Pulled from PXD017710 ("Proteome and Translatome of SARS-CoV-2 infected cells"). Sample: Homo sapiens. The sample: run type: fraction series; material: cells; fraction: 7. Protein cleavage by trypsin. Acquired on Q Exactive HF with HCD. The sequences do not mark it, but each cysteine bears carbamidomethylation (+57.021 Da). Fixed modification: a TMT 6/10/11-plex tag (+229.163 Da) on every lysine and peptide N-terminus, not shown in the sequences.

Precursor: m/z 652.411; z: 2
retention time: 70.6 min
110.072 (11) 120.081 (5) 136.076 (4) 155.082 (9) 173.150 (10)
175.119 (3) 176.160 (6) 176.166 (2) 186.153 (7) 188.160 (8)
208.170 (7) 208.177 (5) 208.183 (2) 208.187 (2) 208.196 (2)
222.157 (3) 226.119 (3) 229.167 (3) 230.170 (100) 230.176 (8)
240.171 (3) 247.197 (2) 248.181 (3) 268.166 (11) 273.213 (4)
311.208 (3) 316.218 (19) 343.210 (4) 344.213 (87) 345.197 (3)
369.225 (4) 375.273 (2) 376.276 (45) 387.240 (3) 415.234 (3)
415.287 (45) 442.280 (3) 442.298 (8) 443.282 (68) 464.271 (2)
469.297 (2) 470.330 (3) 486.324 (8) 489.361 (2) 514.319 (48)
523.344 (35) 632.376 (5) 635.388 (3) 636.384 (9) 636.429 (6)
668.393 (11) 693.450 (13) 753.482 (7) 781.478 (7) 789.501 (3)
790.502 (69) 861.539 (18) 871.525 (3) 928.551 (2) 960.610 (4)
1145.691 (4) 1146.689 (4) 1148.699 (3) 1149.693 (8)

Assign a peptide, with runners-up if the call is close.
NVAPGIFK
ID confidence: 99%

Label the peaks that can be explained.
120.08 = F immonium; 155.08 = internal PG; 226.12 = internal APG; 230.17 = whole tag; 268.17 = internal VAP; 316.22 = a1+; 344.21 = b1+; 376.28 = y1+; 387.24 = y5-NH3++; 415.23 = internal PGIF; 415.29 = a2+; 443.28 = b2+; 486.32 = a3+; 514.32 = b3+; 523.34 = y2+; 636.43 = y3+; 668.39 = b5+; 693.45 = y4+; 753.48 = a6+; 781.48 = b6+; 790.50 = y5+; 861.54 = y6+; 928.55 = b7+; 960.61 = y7+

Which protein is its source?
Ubiquitin carboxyl-terminal hydrolase 24 (USP24, Q9UPU5), residues 2358 to 2365.

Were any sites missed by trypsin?
None.

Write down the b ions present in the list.
b1, b2, b3, b5, b6 and b7.

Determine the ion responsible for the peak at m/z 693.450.
It is y4+ at m/z 693.450: the last 4 residues (GIFK), charge 1+.